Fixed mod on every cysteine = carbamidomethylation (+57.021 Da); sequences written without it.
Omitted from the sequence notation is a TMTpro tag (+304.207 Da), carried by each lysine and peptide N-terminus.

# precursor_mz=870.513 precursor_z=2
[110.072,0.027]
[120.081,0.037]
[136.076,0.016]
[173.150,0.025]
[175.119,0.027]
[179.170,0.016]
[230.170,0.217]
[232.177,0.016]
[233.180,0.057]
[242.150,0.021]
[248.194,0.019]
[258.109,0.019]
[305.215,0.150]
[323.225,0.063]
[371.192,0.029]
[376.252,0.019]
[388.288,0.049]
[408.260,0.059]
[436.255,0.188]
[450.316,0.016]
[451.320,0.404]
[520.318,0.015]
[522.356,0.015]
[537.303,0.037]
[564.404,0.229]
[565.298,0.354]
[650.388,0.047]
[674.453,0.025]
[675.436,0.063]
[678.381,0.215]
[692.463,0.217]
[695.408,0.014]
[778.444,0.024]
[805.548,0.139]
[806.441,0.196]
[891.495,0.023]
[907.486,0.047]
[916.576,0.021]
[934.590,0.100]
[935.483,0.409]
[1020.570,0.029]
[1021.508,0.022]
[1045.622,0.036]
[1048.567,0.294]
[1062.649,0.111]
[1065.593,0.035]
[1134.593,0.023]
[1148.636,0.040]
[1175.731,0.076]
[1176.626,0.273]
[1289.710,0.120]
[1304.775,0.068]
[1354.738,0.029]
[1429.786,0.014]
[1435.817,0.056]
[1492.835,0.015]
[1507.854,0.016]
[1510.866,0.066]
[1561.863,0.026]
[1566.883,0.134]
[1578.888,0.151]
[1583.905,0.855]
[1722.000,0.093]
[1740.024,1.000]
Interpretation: MELQEIQLK (0.50); else MEIQEIQLK (0.45)
These differ only by I and L, which have the same mass.
Precursor neutral mass: 1739.011 Da
Fragment annotation (first sequence): {"internal-LQ": 242.150, "internal-QE": 258.109, "intact tag": 305.215, "internal-ELQ": 371.192, "a1": 408.260, "b1": 436.255, "y1": 451.320, "a2": 537.303, "y2": 564.404, "b2": 565.298, "a3": 650.388, "y3-H2O": 674.453, "y3-NH3": 675.436, "b3": 678.381, "y3": 692.463, "a4": 778.444, "y4": 805.548, "b4": 806.441, "a5": 907.486, "y5-H2O": 916.576, "y5": 934.590, "b5": 935.483, "a6": 1020.570, "y6-NH3": 1045.622, "b6": 1048.567, "y6": 1062.649, "a7": 1148.636, "y7": 1175.731, "b7": 1176.626, "b8": 1289.710, "y8": 1304.775, "parent": 1740.024}

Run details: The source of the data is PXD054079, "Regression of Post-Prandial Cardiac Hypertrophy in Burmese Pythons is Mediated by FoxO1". Derived from Python bivittatus. Conditions of this sample: material: heart ventricle tissue; mixed: pooled feeding timepoints (TMT multiplex). The proteins had been digested by trypsin. Measured on Q Exactive HF-X. Charge deconvolution was applied to those fragments whose charge was readable.